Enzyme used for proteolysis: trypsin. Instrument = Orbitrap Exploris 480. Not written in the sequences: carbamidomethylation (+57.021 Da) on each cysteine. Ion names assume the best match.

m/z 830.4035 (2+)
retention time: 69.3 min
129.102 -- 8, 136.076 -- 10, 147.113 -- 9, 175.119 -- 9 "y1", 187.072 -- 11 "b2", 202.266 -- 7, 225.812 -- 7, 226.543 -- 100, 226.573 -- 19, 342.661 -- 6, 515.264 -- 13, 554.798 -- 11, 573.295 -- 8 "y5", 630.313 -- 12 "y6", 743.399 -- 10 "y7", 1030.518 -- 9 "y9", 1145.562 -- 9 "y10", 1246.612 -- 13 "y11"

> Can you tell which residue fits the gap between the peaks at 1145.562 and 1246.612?
Gap 101.050: threonine (T), residue mass 101.048.

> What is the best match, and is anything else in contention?
DAVQTDWTLGPSVDR
How sure: 99%
Close rivals: n/a

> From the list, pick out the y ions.
y1, y5, y6, y7, y9, y10 and y11.

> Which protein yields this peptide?
Cytochrome P450 (DAEQUDRAFT_725958, A0A165QV59, Daedalea quercina), residues 107 to 121 (other genes whose proteins hold it: 1).

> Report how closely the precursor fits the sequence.
The calculated value is m/z 830.4023, and the resulting error is +1.5 ppm.

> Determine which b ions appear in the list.
b2.